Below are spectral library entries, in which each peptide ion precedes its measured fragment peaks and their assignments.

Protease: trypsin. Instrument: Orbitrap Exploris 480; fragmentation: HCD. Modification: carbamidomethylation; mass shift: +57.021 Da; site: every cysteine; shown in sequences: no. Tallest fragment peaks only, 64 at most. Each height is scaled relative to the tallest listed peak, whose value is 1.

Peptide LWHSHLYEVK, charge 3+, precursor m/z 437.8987
110.071/1.00 imm H
115.086/0.07
120.081/0.11
129.102/0.59 y1-H2O+
130.065/0.12
130.086/0.43 y1-NH3+
132.081/0.14
136.075/0.31 imm Y
141.102/0.85
147.112/0.62 y1+
159.091/0.49 imm W
166.061/0.09
170.060/0.09
187.086/0.12
210.025/0.51
212.020/0.13
219.149/0.08
220.152/0.17
221.103/0.13
224.118/0.12
225.098/0.33 int. HS
226.020/0.18
228.171/0.06 y2-H2O+
246.181/0.46 y2+
248.148/0.07
249.098/0.10
249.159/0.07 int. LY-CO
272.176/0.29 a2+
277.155/0.07 int. LY
293.113/0.12 int. YE
307.119/0.11
314.135/0.06
317.166/0.09
324.145/0.26 int. WH
326.135/0.06
331.163/0.06 b5++
338.182/0.12 int. SHL
357.213/0.08 y3-H2O+
362.157/0.07 int. HSH
375.224/0.07 y3+
383.203/0.06
384.177/0.11
406.197/0.07 int. LYE
475.240/0.11 int. HSHL
477.215/0.07
497.758/0.13 y8-H2O++
506.763/0.31 y8++
538.286/0.23 y4+
543.254/0.06 int. HLYE
591.292/0.08 y9-NH3++
599.803/0.06 y9++
600.306/0.08 y9++ M+1
626.324/0.14
630.286/0.11
633.323/0.07 a5+
651.371/0.12 y5+
661.320/0.10 b5+
729.354/0.09
749.337/0.06
767.348/0.21
788.428/0.16 y6+
875.461/0.34 y7+
936.398/0.06
953.426/0.09
Reliability: 99%

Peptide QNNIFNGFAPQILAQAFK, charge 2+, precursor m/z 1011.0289
120.080/0.06 imm F
129.102/0.05 y1-H2O+
147.112/0.07 y1+
198.087/0.05
200.139/0.07
208.071/0.05
225.098/0.08 b2-H2O+
226.082/0.16 b2-NH3+
226.118/0.12 int. PQ
229.093/0.08 int. NN
243.108/0.37 b2+
294.181/0.13 y2+
295.103/0.06
312.129/0.05
323.098/0.10
339.140/0.15 b3-H2O+
339.202/0.13 int. PQI
340.124/0.49 b3-NH3+
342.176/0.08 int. NNI
357.151/0.57 b3+
365.218/0.14 y3+
390.176/0.05 int. NGFA
391.159/0.05
408.186/0.17
424.230/0.09
425.213/0.41
442.240/0.12 a4+
452.225/0.16 b4-H2O+
452.285/0.09 int. PQIL
453.207/0.33 b4-NH3+
470.235/0.24 b4+
476.249/0.05 y4-NH3+
493.275/0.15 y4+
523.322/0.11 int. PQILA
555.255/0.06
564.313/0.30 y5+
572.282/0.05
599.293/0.05 b5-H2O+
600.276/0.09 b5-NH3+
617.303/0.07 b5+
651.382/0.09 int. PQILAQ
677.397/0.29 y6+
714.321/0.05 b6-NH3+
722.418/0.11
754.315/0.08
771.342/0.20 b7-NH3+
790.481/0.10 y7+
869.487/0.04
918.412/0.05 b8-NH3+
988.449/0.06
989.443/0.07 b9-NH3+
994.014/0.06
1002.028/0.11 p-H2O++
1002.527/0.15 p-NH3++
1015.591/1.00 y9+
1086.628/0.49 y10+
1233.695/0.16 y11+
1290.718/0.39 y12+
1387.737/0.07 y13-NH3+
1404.761/0.40 y13+
1534.805/0.08 y14-NH3+
1551.828/0.48 y14+
1562.804/0.05
1664.913/0.07 y15+
Reliability: 99%

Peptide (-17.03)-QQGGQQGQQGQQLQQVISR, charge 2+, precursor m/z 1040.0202
110.071/0.14
175.119/0.25 y1+
186.088/0.08 int. QG
240.098/0.13 b2+
243.109/0.25 int. QGG
257.125/0.09 int. QQ
262.151/1.00 y2+
297.120/0.26 b3+
314.146/0.17 int. GQQ
354.141/0.33 b4+
371.168/0.30 int. QGGQ
375.235/0.75 y3+
425.177/0.09
442.205/0.09 int. QQGQ
456.257/0.08
465.172/0.10 b5-NH3+
474.304/0.43 y4+
482.200/0.55 b5+
499.227/0.11
580.230/0.09
592.249/0.09 b6-H2O+
593.231/0.13 b6-NH3+
602.363/0.48 y5+
610.258/0.45 b6+
624.347/0.17
627.285/0.07
650.252/0.09 b7-NH3+
667.279/0.31 b7+
684.302/0.06
711.379/0.08
727.300/0.09
730.422/0.58 y6+
778.312/0.06 b8-NH3+
790.419/0.06 y14-H2O++
790.920/0.06 y14-H2O++ M+1
795.337/0.10 b8+
843.506/0.40 y7+
906.374/0.07 b9-NH3+
916.932/0.07
923.397/0.20 b9+
942.387/0.06
954.545/0.06 y8-NH3+
971.564/0.42 y8+
980.419/0.13 b10+
1025.533/0.08
1031.503/0.15 p-NH3++
1055.473/0.06
1099.622/0.16 y9+
1138.621/0.07
1139.620/0.11 y10-NH3+
1156.645/0.85 y10+
1236.537/0.09 b12+
1267.680/0.17 y11-NH3+
1284.703/0.51 y11+
1349.622/0.11 b13+
1353.719/0.13
1412.763/0.13 y12+
1452.758/0.13 y13-NH3+
1456.671/0.08
1469.783/0.61 y13+
1500.779/0.09
1580.809/0.07 y14-NH3+
1597.843/0.10 y14+
1637.850/0.06
Reliability: 99%

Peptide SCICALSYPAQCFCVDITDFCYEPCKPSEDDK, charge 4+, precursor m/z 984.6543
120.081/0.89 imm F
129.102/0.19 y1-H2O+
133.043/0.23 imm C(cam)
136.075/0.69 imm Y
141.102/0.21 int. PA-CO
147.113/0.17 y1+
165.102/0.12
169.097/0.13 int. PA
186.123/0.13
201.123/0.16 int. LS
248.070/0.39 b2+
249.123/0.11
262.139/0.19 y2+
270.145/0.19
274.121/0.13 int. CI
297.156/0.45 int. PAQ
308.106/0.14 int. CF
345.157/0.21 int. ICA
361.154/0.20 b3+
375.133/0.18 int. CVD
386.186/0.19 int. PCK
468.137/0.12 int. CFC
483.202/0.12
502.228/0.11
538.240/0.19 y9++
592.221/0.17 b5+
593.236/0.19 y5+
604.254/0.12 int. PAQCF
690.291/0.74 y6+
705.306/0.24 b6+
774.325/0.15 b7-H2O+
792.335/0.15 b7+
824.308/0.26
838.342/0.22
895.356/0.14 y14++
932.710/0.19
937.386/0.18 b8-H2O+
945.881/0.22 y15++
955.397/0.17 b8+
966.472/0.11
972.294/0.12
978.393/0.18
994.403/0.12 y24+++
994.737/0.58
1002.414/0.14 y16++
1046.526/0.14
1048.760/0.20 y25+++
1059.934/0.58 y17++
1060.600/0.11
1075.469/1.00 y9+
1109.472/0.26 y18++
1189.477/0.43 y19++
1197.607/0.13
1204.519/0.17 y10+
1263.024/0.35 y20++
1343.037/0.39 y21++
1367.573/0.14 y11+
1398.547/0.13 y22-NH3++
1408.065/0.13
1461.761/0.14
1491.104/0.15 y24++
1675.678/0.15
1890.728/0.12 y15+
3639.977/0.18
Reliability: 99%